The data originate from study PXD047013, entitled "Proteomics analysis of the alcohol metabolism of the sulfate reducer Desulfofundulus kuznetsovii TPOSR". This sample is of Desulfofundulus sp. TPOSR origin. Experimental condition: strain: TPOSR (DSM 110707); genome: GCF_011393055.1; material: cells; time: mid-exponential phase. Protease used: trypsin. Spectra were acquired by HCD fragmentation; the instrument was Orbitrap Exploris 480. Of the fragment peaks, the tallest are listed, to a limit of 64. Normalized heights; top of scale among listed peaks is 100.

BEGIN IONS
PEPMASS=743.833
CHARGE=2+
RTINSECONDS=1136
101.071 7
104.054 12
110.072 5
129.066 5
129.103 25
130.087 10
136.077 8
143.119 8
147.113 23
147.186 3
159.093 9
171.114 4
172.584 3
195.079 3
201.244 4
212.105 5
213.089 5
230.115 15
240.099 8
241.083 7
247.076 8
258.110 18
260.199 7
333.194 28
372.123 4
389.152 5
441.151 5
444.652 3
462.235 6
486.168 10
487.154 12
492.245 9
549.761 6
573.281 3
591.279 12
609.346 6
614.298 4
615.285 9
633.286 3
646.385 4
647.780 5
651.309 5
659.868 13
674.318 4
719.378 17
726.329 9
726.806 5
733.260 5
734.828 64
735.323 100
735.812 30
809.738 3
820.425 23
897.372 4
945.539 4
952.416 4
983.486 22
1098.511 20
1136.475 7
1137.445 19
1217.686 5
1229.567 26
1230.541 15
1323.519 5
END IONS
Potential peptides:
1) QEMDYTKEEWK: 0.99
PTMs: none | Matched intensity: 74% | Bonds covered: 9 of 10 | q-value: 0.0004 | Measured neutral mass: 1485.651 Da | Termini: one end was not made by the enzyme
Fragment ions: 101.071 = a1+, 104.054 = imm M, 129.103 = y1-H2O+, 130.087 = y1-NH3+, 136.077 = imm Y, 147.113 = y1+, 159.093 = imm W, 230.115 = a2+, 240.099 = b2-H2O+, 241.083 = b2-NH3+, 247.076 = MD internal, 258.110 = b2+, 333.194 = y2+, 372.123 = b3-NH3+, 389.152 = b3+, 462.235 = y3+, 486.168 = b4-H2O+, 487.154 = b4-NH3+, 492.245 = y7++, 549.761 = y8++, 591.279 = y4+, 615.285 = y9++, 719.378 = y5+, 734.828 = parent-H2O++, 735.323 = parent-NH3++, 820.425 = y6+, 983.486 = y7+, 1098.511 = y8+, 1136.475 = b9-H2O+, 1137.445 = b9-NH3+, 1229.567 = y9+, 1323.519 = b10-NH3+